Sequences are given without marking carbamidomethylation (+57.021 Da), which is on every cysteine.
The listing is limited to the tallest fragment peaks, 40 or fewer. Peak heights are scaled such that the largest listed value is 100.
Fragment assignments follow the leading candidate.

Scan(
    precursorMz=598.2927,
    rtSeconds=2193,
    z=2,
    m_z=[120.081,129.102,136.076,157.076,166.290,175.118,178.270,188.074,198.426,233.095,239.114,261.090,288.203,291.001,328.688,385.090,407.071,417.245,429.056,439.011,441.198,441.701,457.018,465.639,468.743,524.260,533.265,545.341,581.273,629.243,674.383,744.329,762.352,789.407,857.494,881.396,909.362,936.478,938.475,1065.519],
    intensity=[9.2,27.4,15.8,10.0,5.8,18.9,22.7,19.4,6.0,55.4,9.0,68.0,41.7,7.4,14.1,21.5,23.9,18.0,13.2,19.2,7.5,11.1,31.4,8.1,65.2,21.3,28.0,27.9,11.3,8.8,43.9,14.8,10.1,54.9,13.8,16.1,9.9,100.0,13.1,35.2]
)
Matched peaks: 175.12 (y1 +R) | 288.20 (y2 +L) | 417.25 (y3 +E) | 545.34 (y4 +K) | 674.38 (y5 +E) | 261.09 (b2 +ME) | 328.69 (y5-H2O²⁺) | 524.26 (y8-NH3²⁺) | 233.10 (a2) | 120.08 (imm. F)
Match: MEFNEKELR
Probability correct: 0.99
Modified residues: none; Molecular formula: C51H82N14O17S; Calculated mass: 1194.5703 Da; Neutral mass: 1194.571 Da; Residues whose order the peaks leave open: M1-E2, F3-N4

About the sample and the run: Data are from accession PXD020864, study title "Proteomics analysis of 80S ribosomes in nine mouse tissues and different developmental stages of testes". Origin (species): Mus musculus. Sample details: material: brain; time: adult; extract: 80S ribosome (monosome) proteins. Peptides were generated by digestion with trypsin. These are HCD spectra acquired on Orbitrap Fusion Lumos.